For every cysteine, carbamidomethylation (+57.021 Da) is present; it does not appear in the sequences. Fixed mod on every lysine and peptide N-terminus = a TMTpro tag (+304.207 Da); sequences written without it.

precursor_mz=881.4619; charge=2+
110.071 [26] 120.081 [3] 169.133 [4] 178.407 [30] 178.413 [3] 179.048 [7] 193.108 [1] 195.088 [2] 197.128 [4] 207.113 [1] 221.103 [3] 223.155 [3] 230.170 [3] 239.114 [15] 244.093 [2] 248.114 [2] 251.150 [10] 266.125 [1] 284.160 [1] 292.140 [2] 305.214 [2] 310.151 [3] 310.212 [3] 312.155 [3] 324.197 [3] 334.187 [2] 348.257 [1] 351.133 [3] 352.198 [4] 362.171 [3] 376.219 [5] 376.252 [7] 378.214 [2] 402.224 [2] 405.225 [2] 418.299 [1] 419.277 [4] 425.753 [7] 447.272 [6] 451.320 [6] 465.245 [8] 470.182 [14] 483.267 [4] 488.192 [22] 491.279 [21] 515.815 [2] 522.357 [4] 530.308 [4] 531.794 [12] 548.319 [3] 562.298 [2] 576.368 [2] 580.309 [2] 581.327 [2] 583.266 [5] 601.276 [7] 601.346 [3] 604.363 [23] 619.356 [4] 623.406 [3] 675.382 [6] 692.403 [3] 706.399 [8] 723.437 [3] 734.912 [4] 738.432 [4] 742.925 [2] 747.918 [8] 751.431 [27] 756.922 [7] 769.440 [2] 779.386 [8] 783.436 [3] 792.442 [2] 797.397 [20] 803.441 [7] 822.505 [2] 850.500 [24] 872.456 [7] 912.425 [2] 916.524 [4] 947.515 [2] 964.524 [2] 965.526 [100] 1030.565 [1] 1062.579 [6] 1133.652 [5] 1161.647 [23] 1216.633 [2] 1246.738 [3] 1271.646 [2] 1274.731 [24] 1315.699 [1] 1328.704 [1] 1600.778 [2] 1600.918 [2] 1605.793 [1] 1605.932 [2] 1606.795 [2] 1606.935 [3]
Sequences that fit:
1) ADIFVDPVLHTAC: very high
PTMs: only the fixed ones
Formula: C73[13C]7H125N17[15N]2O23S
Calculated monoisotopic mass: 1760.9092 Da
Precursor mass error: +0.0 ppm
Cleavages seen: 12 of 12
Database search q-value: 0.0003
From protein: Golgi apparatus protein 1 (GLG1, Q92896)
Taxon: Homo sapiens
Residues whose order the peaks leave open: none
Ions assigned: immonium H at 110.071, immonium F at 120.081, internal PV-CO at 169.133, y1 at 179.048, internal PV at 197.128, internal HT-H2O at 221.103, internal LH-CO at 223.155, internal HT at 239.114, internal LH at 251.150, internal HTA-H2O at 292.140, whole tag at 305.214, internal HTA at 310.151, internal PVL at 310.212, internal VDP at 312.155, internal LHT-H2O at 334.187, a1 at 348.257, y3 at 351.133, internal LHT at 352.198, internal FVD at 362.171, b1 at 376.252, internal PVLH at 447.272, y4-H2O at 470.182, y4 at 488.192, b2 at 491.279, internal PVLHT at 548.319, a3 at 576.368, y5-H2O at 583.266, y5 at 601.276, b3 at 604.363, internal PVLHTA at 619.356, b10 2+ at 706.399, a4 at 723.437, b11-H2O 2+ at 747.918, b4 at 751.431, b11 2+ at 756.922, y7-H2O at 779.386, b12-H2O 2+ at 783.436, b12 2+ at 792.442, y7 at 797.397, a5 at 822.505, b5 at 850.500, precursor-H2O 2+ at 872.456, y8 at 912.425, b6-H2O at 947.515, b6 at 965.526, b7 at 1062.579, a8 at 1133.652, b8 at 1161.647, a9 at 1246.738, y11 at 1271.646, b9 at 1274.731

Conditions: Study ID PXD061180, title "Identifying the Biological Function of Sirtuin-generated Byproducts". Sample from Homo sapiens. Sample conditions: strain: HCT116; material: cell lysate; extract: soluble fraction after 48-58 °C heat gradient; multiplexed treatments: water control, O-acetyl-ADP-ribose, ADP-ribose, nicotinamide, NAD, AMP (1 mM each). Proteolysis: trypsin. Fragmentation was carried out by HCD, with Orbitrap Fusion Lumos as the instrument.